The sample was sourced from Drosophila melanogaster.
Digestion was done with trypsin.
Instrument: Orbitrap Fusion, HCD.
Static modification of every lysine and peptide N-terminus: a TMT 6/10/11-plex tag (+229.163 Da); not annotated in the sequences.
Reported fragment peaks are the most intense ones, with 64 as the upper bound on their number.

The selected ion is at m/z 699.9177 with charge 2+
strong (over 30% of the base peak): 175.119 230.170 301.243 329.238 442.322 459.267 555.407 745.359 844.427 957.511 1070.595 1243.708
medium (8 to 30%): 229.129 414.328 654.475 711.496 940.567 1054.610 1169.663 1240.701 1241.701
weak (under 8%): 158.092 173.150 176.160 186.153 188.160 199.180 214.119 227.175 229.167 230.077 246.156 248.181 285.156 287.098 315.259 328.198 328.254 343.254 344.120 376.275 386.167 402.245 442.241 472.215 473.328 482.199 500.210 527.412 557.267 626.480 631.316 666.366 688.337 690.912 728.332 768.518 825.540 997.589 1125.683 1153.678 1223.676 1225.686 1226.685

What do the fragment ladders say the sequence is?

Precursor at m/z 699.9177 and 2+, hence neutral mass 1397.821 Da.

y ladder (C-terminus first), start = water + proton (19.018):
y1 175.119: +156.101 = R
y2 246.156: +71.037 = A
y? 402.245: +156.089 = perhaps R, or G + V (order unknown)
y? 459.267: +57.022 = G
y? 631.316: +172.049 = perhaps D + G (order unknown)
y? 688.337: +57.021 = G
y? 745.359: +57.022 = G
y? 844.427: +99.068 = V
y? 957.511: +113.084 = L/I
y? 1070.595: +113.084 = L/I
Mass difference, last y ion to MH+: 328.23 = V with the terminal +229.16

Reading the b ions from the N-terminus, with a proton (1.007) as the start:
b1 329.238: +328.231 = V with the terminal +229.16
b2 442.322: +113.084 = L/I
b3 555.407: +113.085 = L/I
b4 654.475: +99.068 = V
b5 711.496: +57.021 = G
b6 768.518: +57.022 = G
b7 825.540: +57.022 = G
b8 940.567: +115.027 = D
b9 997.589: +57.022 = G
b10 1054.610: +57.021 = G
b11 1153.678: +99.068 = V
Interval from the last b ion to the full peptide (MH+ less H2O): 227.14 = perhaps A + R, or L/I + N, or Q + V (order unknown)

Answer: the peptide is VLIVGGGDGGVAR, with calculated mass 1397.819 Da. The steps do not tell L from I, so the letters chosen there are not shown by the ladders.

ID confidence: very strong, 99%
Peaks accounted for: 158.09 [y1-NH3+] | 175.12 [y1+] | 199.18 [int. LI-CO] | 214.12 [int. VGG] | 227.18 [int. LI] | 229.13 [y2-NH3+] | 230.08 [int. GGD] | 230.17 [cleaved tag] | 246.16 [y2+] | 285.16 [int. GGVA] | 287.10 [int. GGGD] | 301.24 [a1+] | 328.20 [y3-NH3+] | 329.24 [b1+] | 402.25 [y4+] | 414.33 [a2+] | 442.24 [y5-NH3+] | 442.32 [b2+] | 459.27 [y5+] | 527.41 [a3+] | 555.41 [b3+] | 557.27 [y6-NH3+] | 626.48 [a4+] | 631.32 [y7+] | 654.48 [b4+] | 688.34 [y8+] | 690.91 [p-H2O++] | 711.50 [b5+] | 728.33 [y9-NH3+] | 745.36 [y9+] | 768.52 [b6+] | 825.54 [b7+] | 844.43 [y10+] | 940.57 [b8+] | 957.51 [y11+] | 997.59 [b9+] | 1054.61 [b10+] | 1070.60 [y12+] | 1125.68 [a11+] | 1153.68 [b11+]